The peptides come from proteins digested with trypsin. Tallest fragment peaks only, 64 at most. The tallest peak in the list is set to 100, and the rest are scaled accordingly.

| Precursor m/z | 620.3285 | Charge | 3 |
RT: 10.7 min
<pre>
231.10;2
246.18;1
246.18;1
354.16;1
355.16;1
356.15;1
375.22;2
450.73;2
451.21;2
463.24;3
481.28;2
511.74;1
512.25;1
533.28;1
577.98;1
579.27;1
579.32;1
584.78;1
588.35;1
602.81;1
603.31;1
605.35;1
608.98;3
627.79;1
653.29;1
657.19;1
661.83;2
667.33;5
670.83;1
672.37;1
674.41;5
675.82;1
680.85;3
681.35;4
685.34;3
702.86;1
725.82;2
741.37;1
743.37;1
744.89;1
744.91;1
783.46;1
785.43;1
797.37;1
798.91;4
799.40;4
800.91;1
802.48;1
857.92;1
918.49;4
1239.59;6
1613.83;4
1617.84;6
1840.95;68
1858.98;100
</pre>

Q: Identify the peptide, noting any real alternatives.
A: QLEKGEEKDQSLVEVK
Conf.: 99%
Alternative assignments: none in contention

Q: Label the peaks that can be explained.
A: 1858.98 is precursor | 1617.84 is y14 | 674.41 is y6 | 667.33 is b6-H2O | 1613.83 is b14 | 798.91 is b14-NH3^2+ | 680.85 is y12^2+ | 685.34 is b6 | 450.73 is y8-NH3^2+ | 481.28 is b4-H2O | 375.22 is y3 | 785.43 is y7-NH3 | 744.89 is y13^2+ | 584.78 is b10-NH3^2+ | 802.48 is y7 | 627.79 is b11-H2O^2+ | 246.18 is y2 | 797.37 is b7-NH3 | 800.91 is y14-NH3^2+ | 354.16 is b3-NH3

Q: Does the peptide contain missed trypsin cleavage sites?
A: Missed cleavage count: 2; located after K4 and K8.